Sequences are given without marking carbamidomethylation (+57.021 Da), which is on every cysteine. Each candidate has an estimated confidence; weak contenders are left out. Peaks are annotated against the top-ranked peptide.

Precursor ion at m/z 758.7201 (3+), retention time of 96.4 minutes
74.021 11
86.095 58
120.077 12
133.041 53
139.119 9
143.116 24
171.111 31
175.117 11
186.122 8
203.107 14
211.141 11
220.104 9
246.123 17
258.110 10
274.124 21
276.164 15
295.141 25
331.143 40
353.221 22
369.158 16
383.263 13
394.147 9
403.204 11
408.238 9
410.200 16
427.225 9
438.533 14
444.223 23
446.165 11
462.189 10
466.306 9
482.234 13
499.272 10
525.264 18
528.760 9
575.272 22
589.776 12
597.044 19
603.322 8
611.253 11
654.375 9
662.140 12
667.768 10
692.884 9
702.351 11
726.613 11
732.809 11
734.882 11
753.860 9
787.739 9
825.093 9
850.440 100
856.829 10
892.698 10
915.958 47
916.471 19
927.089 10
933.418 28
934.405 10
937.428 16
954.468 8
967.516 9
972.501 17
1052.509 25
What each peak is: 175.117 (y1 +R) | 276.164 (y2 +T) | 933.418 (y8) | 850.440 (y16++) | 915.958 (y17++ +M) | 972.501 (y18++ +L) | 1052.509 (y19++ +C) | 171.111 (b2 +GL) | 331.143 (b3 +C) | 444.223 (b4 +L) | 575.272 (b5 +M) | 967.516 (b9-H2O) | 143.116 (a2) | 211.141 (internal PI) | 86.095 (imm(L/I)) | 133.041 (imm(C(cam)))
Plausible peptides:
1. GLCLMPISLATAISTATCHTR	high
Error: +2.4 ppm
Explained intensity: 47%
Backbone bonds with an ion: 7 of 20
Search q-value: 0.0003
Protein match: BHLH domain-containing protein (L484_002940, W9QTC8)
Protein positions: 413-433
Neutral mass: 2273.138 Da
Stretches of unproven order: G1-L2, P6-I13, S14-H19

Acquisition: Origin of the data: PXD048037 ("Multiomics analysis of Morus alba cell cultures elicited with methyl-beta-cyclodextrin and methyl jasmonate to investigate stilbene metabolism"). The sample is from Morus alba. Experimental condition: material: suspension culture cells; extract: total protein, phenol extraction, tryptic digest. Proteolysis: trypsin. MS/MS on 6550 iFunnel Q-TOF LC/MS, fragmentation by CID.